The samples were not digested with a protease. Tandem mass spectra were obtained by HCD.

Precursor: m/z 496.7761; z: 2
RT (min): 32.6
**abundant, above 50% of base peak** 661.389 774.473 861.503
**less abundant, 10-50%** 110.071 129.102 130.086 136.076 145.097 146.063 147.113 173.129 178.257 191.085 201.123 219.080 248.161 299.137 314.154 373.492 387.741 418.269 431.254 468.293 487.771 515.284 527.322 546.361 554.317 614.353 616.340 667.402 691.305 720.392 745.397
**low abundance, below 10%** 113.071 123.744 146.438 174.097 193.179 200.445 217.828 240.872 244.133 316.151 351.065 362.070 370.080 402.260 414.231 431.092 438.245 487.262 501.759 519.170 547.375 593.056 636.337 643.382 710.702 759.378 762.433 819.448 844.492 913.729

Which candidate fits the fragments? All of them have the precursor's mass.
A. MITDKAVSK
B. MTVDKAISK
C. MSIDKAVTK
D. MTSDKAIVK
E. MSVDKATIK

It is C, MSIDKAVTK.

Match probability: 99%
Fragment assignments: y1-H2O = 129.102; y1-NH3 = 130.086; y1 = 147.113; a2 = 191.085; y4-NH3++ = 201.123; b2 = 219.080; y2 = 248.161; b3-H2O = 314.154; int. SID = 316.151; y7++ = 387.741; y4 = 418.269; y8++ = 431.254; parent-H2O++ = 487.771; y5 = 546.361; y6-H2O = 643.382; y6 = 661.389; b7 = 745.397; y7 = 774.473; y8 = 861.503